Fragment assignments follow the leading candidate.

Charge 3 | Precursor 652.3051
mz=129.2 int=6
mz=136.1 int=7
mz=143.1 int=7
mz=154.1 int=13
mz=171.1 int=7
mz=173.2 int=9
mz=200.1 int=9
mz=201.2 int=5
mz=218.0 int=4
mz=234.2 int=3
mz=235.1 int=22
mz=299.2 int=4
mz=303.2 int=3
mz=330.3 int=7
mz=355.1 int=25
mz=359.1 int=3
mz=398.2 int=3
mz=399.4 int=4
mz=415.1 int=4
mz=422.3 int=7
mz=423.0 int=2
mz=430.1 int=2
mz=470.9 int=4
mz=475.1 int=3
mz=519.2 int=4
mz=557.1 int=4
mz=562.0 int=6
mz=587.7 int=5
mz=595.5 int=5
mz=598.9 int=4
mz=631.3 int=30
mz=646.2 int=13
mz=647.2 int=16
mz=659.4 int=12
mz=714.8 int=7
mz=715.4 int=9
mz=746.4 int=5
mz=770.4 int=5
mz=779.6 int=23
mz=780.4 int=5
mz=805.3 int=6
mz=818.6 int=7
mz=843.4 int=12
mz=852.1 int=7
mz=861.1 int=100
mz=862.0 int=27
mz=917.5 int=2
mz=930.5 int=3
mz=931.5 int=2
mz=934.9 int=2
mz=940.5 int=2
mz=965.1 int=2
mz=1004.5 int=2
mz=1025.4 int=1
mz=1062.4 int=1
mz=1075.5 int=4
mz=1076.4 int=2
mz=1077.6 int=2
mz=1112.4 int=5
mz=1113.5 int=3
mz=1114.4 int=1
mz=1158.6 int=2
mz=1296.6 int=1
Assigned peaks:
- 234.2: y2
- 659.4: y7
- 746.4: y8
- 843.4: y9
- 422.3: y9^2+
- 930.5: y10
- 1158.6: y12
- 714.8: y14^2+
- 779.6: y15^2+
- 861.1: y16^2+
- 235.1: b2
- 398.2: b3
- 399.4: b6^2+
- 1025.4: b8
- 1112.4: b9
- 770.4: y15-H2O^2+
- 136.1: imm(Y)
- 931.5: y10 13C
- 1113.5: b9 13C
Peptide candidates:
  SM(+15.99)YENRPMSPSPASGLSK 0.99
Molecular formula: C81H131N23O29S2
Theoretical neutral mass: 1953.8924 Da
Precursor error: +0.5 ppm
Share of listed intensity explained: 44%
Backbone bonds with an ion: 9 of 17
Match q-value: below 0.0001
Protein match: Membrane-associated guanylate kinase, WW and PDZ domain-containing protein 1 (Magi1, Q6RHR9)
Position in protein: 792-809
Organism: Mus musculus
Residues the ladder does not order: S1-M2, N5-R6, P7-M8, P12-L16, S17-K18

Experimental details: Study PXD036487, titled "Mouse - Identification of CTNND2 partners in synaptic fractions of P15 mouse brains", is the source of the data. Material from Mus musculus was analysed. Sample details: strain: Swiss; material: brain synaptic membrane fraction; time: postnatal day 15. Digestion was done with trypsin. Spectra were acquired by HCD fragmentation; the instrument was Orbitrap Fusion. Fragment m/z values are accurate only to about 0.5.